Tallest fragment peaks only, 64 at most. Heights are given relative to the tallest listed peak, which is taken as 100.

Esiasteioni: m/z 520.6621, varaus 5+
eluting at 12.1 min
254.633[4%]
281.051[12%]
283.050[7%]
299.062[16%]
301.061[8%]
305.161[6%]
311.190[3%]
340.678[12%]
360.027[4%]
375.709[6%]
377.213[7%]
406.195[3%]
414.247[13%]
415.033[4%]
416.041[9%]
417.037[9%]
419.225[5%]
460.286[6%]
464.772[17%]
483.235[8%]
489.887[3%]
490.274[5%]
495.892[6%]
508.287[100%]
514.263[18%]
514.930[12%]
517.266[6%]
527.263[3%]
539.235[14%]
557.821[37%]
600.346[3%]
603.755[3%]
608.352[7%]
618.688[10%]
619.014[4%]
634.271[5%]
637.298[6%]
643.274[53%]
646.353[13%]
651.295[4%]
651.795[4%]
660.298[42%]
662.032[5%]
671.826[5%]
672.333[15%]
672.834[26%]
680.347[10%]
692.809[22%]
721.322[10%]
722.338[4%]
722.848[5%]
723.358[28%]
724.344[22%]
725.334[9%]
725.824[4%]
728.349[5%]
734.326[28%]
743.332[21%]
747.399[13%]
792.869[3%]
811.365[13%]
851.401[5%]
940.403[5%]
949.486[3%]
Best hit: ERPSNEDREGDVTVSTARPTQVR (90%)
Mods: none | Chemical formula: C104H175N37O41 | Monoisotopic mass: 2598.2746 Da | Precursor error: -0.2 ppm | Explained intensity: 41% | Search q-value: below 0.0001 | From protein: D-aminopeptidase (dmpA, Q1D4Z9) | Protein's organism: Myxococcus xanthus | Precursor neutral mass: 2598.274 Da
Identified fragments: 414.247 y_7++, 464.772 y_8++, 495.892 b_13+++, 508.287 y_9++, 557.821 y_10++, 600.346 y_5+, 608.352 y_11++, 634.271 b_11-H2O++, 643.274 b_11++, 692.809 b_12++, 734.326 b_13-H2O++, 743.332 b_13++, 792.869 b_14++
Likely interfering peptide: VRHDTAMTGEATLR (3+, m/z 519.93): 460.286 y_4+, 646.353 y_6+, 680.347 b_6+, 747.399 y_7+, 949.486 y_9+

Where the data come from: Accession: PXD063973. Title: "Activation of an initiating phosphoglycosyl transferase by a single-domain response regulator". Biological source: Myxococcus xanthus DK 1622. The sample: strain: DK1622 background; material: cells. Proteolysis was carried out with trypsin. Which instrument and fragmentation? Orbitrap Exploris 480 and HCD.